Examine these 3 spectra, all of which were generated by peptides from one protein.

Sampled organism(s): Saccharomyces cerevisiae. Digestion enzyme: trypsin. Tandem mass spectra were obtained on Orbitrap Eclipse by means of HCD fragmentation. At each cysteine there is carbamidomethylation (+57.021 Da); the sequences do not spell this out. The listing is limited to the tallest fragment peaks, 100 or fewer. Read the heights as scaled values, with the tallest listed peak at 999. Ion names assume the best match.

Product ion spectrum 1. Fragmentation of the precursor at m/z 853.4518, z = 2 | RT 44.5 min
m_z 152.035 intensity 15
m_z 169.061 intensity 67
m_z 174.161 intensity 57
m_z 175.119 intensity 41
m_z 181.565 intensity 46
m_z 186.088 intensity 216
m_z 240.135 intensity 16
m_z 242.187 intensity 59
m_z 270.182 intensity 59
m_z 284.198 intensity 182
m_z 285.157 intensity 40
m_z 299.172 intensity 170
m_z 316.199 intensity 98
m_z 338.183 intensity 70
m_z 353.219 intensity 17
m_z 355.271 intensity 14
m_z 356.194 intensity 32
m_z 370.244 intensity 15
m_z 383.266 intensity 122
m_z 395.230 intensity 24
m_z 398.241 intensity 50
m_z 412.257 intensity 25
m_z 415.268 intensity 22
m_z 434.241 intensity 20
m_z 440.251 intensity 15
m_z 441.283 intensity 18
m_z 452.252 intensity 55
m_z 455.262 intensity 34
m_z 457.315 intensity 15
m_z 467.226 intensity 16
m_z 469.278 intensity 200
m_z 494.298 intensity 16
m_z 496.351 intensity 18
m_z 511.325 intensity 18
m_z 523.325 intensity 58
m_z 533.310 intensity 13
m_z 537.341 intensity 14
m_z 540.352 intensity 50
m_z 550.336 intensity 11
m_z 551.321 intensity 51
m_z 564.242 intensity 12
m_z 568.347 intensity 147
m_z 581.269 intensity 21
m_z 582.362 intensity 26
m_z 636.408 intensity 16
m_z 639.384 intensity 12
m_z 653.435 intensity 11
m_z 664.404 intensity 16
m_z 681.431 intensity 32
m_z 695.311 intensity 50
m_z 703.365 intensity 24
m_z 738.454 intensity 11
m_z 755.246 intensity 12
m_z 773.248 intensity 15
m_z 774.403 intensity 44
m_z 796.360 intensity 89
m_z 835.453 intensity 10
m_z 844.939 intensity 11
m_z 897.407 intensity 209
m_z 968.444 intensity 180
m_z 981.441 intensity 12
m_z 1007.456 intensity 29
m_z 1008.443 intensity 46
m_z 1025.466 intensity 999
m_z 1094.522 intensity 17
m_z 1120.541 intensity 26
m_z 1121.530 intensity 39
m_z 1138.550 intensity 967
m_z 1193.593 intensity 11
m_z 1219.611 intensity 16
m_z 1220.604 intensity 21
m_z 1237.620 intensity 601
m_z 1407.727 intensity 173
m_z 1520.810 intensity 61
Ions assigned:
mz,ion
175.119,y(1)+ +R
338.183,y(2)+ +Y
467.226,y(3)+ +E
581.269,y(4)+ +N
695.311,y(5)+ +N
796.360,y(6)+ +T
897.407,y(7)+ +T
968.444,y(8)+ +A
1025.466,y(9)+ +G
1138.550,y(10)+ +I
1237.620,y(11)+ +V
1407.727,y(12)+ +K[+42.0106]
1520.810,y(13)+ +L
186.088,b(2)+ +GQ
299.172,b(3)+ +L
469.278,b(4)+ +K[+42.0106]
568.347,b(5)+ +V
681.431,b(6)+ +I
738.454,b(7)+ +G
564.242,y(4)-NH3+
1007.456,y(9)-H2O+
1008.443,y(9)-NH3+
1120.541,y(10)-H2O+
1121.530,y(10)-NH3+
1219.611,y(11)-H2O+
1220.604,y(11)-NH3+
169.061,b(2)-NH3+
452.252,b(4)-NH3+
550.336,b(5)-H2O+
551.321,b(5)-NH3+
664.404,b(6)-NH3+
441.283,a(4)+
540.352,a(5)+
653.435,a(6)+
844.939,parent-NH3++
242.187,int(K[+42.0106]V-CO)
270.182,int(K[+42.0106]V)
284.198,int(LK[+42.0106])
383.266,int(LK[+42.0106]V)
412.257,int(QLK[+42.0106])
496.351,int(LK[+42.0106]VI)
511.325,int(QLK[+42.0106]V)
Top hit: GQLK[+42.0106]VIGATTNNEYR (very strong, 99%)

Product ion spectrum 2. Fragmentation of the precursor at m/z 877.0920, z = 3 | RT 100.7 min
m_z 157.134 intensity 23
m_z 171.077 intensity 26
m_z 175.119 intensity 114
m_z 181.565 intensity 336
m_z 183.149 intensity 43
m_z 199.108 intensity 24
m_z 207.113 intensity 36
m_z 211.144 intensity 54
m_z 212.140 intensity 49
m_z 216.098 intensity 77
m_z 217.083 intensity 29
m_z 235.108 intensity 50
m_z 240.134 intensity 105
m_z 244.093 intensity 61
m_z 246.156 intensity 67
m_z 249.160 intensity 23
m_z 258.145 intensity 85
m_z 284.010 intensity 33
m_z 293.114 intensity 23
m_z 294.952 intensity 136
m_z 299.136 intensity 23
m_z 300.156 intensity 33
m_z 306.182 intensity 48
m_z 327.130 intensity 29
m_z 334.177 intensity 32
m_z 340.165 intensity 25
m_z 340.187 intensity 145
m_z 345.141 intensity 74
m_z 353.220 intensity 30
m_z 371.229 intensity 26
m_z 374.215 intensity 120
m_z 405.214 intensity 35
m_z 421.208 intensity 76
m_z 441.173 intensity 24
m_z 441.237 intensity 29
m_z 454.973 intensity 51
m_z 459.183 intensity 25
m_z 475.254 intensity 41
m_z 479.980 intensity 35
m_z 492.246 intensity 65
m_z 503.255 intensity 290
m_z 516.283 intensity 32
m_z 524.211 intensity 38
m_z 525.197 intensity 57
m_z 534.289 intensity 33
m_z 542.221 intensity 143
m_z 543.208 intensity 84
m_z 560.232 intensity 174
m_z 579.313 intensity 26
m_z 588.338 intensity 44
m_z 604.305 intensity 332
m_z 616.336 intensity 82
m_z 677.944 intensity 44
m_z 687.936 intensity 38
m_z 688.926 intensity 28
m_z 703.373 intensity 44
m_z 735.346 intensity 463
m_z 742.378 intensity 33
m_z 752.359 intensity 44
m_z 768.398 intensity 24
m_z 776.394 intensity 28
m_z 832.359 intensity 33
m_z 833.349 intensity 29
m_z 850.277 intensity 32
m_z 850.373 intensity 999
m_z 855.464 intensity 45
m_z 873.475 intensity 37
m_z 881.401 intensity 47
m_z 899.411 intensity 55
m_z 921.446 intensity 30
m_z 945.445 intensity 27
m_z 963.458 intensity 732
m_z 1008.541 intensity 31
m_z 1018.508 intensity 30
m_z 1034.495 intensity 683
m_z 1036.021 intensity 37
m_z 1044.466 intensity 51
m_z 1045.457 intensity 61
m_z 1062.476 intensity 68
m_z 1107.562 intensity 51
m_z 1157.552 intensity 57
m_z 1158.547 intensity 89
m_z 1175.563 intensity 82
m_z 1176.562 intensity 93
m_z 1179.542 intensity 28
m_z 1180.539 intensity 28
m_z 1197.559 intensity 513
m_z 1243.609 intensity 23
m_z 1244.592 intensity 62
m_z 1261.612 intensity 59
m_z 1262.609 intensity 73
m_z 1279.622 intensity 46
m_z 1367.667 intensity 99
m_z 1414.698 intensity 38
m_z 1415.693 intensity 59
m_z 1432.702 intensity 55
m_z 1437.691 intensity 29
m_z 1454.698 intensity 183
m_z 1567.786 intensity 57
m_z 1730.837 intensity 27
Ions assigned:
mz,ion
175.119,y(1)+ +R
246.156,y(2)+ +A
374.215,y(3)+ +Q
503.255,y(4)+ +E
604.305,y(5)+ +T
735.346,y(6)+ +M
850.373,y(7)+ +D
963.458,y(8)+ +I
1034.495,y(9)+ +A
1197.559,y(10)+ +Y
1367.667,y(11)+ +K[+42.0106]
1454.698,y(12)+ +S
1567.786,y(13)+ +L
1730.837,y(14)+ +Y
244.093,b(3)+ +GAD
345.141,b(4)+ +T
459.183,b(5)+ +N
560.232,b(6)+ +T
899.411,b(9)+ +PLE
1062.476,b(10)+ +Y
1175.563,b(11)+ +L
1432.702,b(13)+ +SK[+42.0106]
832.359,y(7)-H2O+
833.349,y(7)-NH3+
945.445,y(8)-H2O+
1179.542,y(10)-H2O+
1180.539,y(10)-NH3+
921.446,y(15)-H2O++
327.130,b(4)-H2O+
441.173,b(5)-H2O+
542.221,b(6)-H2O+
543.208,b(6)-NH3+
752.359,b(8)-H2O+
881.401,b(9)-H2O+
1044.466,b(10)-H2O+
1045.457,b(10)-NH3+
1157.552,b(11)-H2O+
1244.592,b(12)-H2O+
1414.698,b(13)-H2O+
216.098,a(3)+
183.149,int(PL-CO)
199.108,int(TP)
207.113,int(YA-CO)
211.144,int(PL)
217.083,int(DT)
235.108,int(YA)
240.134,int(SK[+42.0106]-H2O)
258.145,int(SK[+42.0106])
293.114,int(EY)
300.156,int(AID)
306.182,int(K[+42.0106]Y-CO)
334.177,int(K[+42.0106]Y)
340.187,int(PLE)
353.220,int(LSK[+42.0106]-H2O)
371.229,int(LSK[+42.0106])
405.214,int(K[+42.0106]YA)
421.208,int(SK[+42.0106]Y)
441.237,int(TPLE)
492.246,int(SK[+42.0106]YA)
534.289,int(YLSK[+42.0106])
616.336,int(PLEYL)
1176.562,b(11)+ M+1
1415.693,b(13)-H2O+ M+1
Top hit: GADTNTPLEYLSK[+42.0106]YAIDMTEQAR (very strong, 99%)

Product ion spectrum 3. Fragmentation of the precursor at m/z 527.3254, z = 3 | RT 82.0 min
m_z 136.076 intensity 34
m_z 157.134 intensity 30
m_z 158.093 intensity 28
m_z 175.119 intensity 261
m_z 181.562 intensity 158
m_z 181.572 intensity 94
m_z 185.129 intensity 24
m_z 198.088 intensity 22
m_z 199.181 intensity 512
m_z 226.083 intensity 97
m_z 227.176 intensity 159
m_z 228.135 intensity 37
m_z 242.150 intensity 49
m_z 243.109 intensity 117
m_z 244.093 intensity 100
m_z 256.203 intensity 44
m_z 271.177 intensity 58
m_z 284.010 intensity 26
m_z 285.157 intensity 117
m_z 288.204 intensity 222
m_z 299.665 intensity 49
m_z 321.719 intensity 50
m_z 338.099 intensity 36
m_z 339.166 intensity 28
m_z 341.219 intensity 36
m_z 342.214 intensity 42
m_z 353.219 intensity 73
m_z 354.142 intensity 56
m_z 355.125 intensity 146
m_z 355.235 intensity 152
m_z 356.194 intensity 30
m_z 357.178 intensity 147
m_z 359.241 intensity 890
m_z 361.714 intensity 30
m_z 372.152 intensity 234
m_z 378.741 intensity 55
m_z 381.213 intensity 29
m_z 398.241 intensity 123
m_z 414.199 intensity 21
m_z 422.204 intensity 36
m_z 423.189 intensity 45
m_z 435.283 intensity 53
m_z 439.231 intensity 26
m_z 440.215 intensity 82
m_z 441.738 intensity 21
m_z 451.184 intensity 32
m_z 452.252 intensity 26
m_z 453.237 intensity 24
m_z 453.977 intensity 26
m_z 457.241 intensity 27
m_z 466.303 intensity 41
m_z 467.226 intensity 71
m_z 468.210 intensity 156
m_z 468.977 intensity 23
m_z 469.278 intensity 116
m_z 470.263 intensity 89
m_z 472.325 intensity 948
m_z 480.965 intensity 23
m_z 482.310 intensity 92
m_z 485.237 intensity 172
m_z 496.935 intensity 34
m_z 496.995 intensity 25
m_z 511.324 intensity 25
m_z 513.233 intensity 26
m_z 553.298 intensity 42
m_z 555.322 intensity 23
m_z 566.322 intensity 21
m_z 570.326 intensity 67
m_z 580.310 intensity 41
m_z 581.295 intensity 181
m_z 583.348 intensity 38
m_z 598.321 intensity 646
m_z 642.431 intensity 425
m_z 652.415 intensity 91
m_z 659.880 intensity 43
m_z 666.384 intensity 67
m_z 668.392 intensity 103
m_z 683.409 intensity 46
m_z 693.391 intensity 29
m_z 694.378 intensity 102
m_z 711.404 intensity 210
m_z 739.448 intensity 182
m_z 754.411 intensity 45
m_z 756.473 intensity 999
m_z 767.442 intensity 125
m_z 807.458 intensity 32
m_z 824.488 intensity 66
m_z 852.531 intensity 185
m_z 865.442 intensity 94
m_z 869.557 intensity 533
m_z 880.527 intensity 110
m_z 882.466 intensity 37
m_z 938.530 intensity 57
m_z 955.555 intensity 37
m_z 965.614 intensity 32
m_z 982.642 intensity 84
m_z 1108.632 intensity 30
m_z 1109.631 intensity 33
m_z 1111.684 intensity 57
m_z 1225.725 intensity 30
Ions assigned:
mz,ion
175.119,y(1)+ +R
288.204,y(2)+ +L
359.241,y(3)+ +A
472.325,y(4)+ +L
642.431,y(5)+ +K[+42.0106]
321.719,y(5)++
756.473,y(6)+ +N
378.741,y(6)++
869.557,y(7)+ +L
435.283,y(7)++
982.642,y(8)+ +I
1111.684,y(9)+ +E
1225.725,y(10)+ +N
227.176,b(2)+ +LI
355.235,b(3)+ +Q
469.278,b(4)+ +N
598.321,b(5)+ +E
711.404,b(6)+ +I
824.488,b(7)+ +L
938.530,b(8)+ +N
1108.632,b(9)+ +K[+42.0106]
158.093,y(1)-NH3+
271.177,y(2)-NH3+
342.214,y(3)-NH3+
739.448,y(6)-NH3+
852.531,y(7)-NH3+
965.614,y(8)-NH3+
668.392,y(11)-H2O++
452.252,b(4)-NH3+
580.310,b(5)-H2O+
581.295,b(5)-NH3+
693.391,b(6)-H2O+
694.378,b(6)-NH3+
807.458,b(7)-NH3+
199.181,a(2)+
570.326,a(5)+
683.409,a(6)+
157.134,int(LA-CO)
185.129,int(LA)
226.083,int(NE-H2O)
228.135,int(LN)
242.150,int(IQ)
243.109,int(QN)
244.093,int(NE)
285.157,int(NK[+42.0106])
339.166,int(NEI-H2O)
341.219,int(ILN)
354.142,int(QNE-H2O)
356.194,int(IQN)
357.178,int(NEI)
372.152,int(QNE)
398.241,int(LNK[+42.0106])
470.263,int(NEIL)
485.237,int(IQNE)
511.324,int(ILNK[+42.0106])
1109.631,b(9)+ M+1
Top hit: LIQNEILNK[+42.0106]LALR (very strong, 99%)

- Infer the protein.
  Heat shock protein 104 (HSP104, P31539).

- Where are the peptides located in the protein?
  GADTNTPLEYLSKYAIDMTEQAR (157-179), GQLKVIGATTNNEYR (308-322), LIQNEILNKLALR (831-843).

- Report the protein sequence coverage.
  51 of 908 amino acid residues (6%).